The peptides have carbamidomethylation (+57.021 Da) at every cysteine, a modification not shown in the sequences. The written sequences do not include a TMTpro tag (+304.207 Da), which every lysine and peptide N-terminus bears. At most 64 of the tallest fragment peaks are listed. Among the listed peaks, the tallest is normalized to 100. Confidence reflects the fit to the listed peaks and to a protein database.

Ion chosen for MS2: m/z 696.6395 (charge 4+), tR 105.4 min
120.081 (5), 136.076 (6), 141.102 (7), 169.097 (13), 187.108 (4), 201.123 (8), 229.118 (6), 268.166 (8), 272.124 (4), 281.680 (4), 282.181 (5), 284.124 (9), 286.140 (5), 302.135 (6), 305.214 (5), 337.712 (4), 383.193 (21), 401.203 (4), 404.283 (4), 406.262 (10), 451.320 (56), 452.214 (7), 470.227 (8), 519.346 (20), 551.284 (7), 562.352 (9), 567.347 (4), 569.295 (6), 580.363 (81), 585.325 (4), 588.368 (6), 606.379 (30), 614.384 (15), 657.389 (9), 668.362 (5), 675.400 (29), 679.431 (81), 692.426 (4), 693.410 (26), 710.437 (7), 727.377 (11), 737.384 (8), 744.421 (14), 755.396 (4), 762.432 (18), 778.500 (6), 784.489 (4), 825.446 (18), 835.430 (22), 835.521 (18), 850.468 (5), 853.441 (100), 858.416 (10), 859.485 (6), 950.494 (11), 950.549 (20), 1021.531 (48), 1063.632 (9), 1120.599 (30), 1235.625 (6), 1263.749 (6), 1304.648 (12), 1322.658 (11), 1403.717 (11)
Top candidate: TLSSCPAVDSVVSLLDGVVEK
Certainty: confident
Runners-up: none close
PTMs: only the fixed ones; Chemical formula: C109[13C]14H209N25[15N]4O40S; Mass error: +0.2 ppm; Bonds covered: 18 of 20; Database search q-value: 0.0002; Protein: E3 ubiquitin-protein transferase MAEA (Maea, Q5RKJ1); Organism: Rattus norvegicus; Precursor neutral mass: 2782.529 Da; Stretches of unproven order: S13-L14
What each peak is:
* 141.10 = internal PA-CO
* 169.10 = internal PA
* 187.11 = internal SV
* 201.12 = internal LS
* 229.12 = internal LD
* 268.17 = internal PAV
* 272.12 = internal DGV
* 281.68 = y(2)-H2O++
* 284.12 = internal VDS-H2O
* 286.14 = internal AVD
* 302.14 = internal VDS
* 305.21 = intact tag
* 383.19 = internal PAVD
* 401.20 = internal VDSV
* 406.26 = b(1)+
* 451.32 = y(1)+
* 470.23 = internal PAVDS
* 519.35 = b(2)+
* 562.35 = y(2)-H2O+
* 569.30 = internal PAVDSV
* 580.36 = y(2)+
* 588.37 = b(3)-H2O+
* 606.38 = b(3)+
* 675.40 = b(4)-H2O+
* 679.43 = y(3)+
* 693.41 = b(4)+
* 778.50 = y(4)+
* 825.45 = a(5)+
* 835.43 = b(5)-H2O+
* 835.52 = y(5)+
* 853.44 = b(5)+
* 950.49 = b(6)+
* 950.55 = y(6)+
* 1021.53 = b(7)+
* 1063.63 = y(7)+
* 1120.60 = b(8)+
* 1235.63 = b(9)+
* 1263.75 = y(9)+
* 1304.65 = b(10)-H2O+
* 1322.66 = b(10)+
* 1403.72 = b(11)-H2O+

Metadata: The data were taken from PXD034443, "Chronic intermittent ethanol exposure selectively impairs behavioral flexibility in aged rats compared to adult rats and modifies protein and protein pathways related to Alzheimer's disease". Sample: Rattus norvegicus. The sample: material: hippocampus; time: aged (70 weeks old at start); tmt mix: ethanol gavage and water gavage rats; fraction: 8. Peptides were generated by digestion with trypsin. MS used: Q Exactive HF.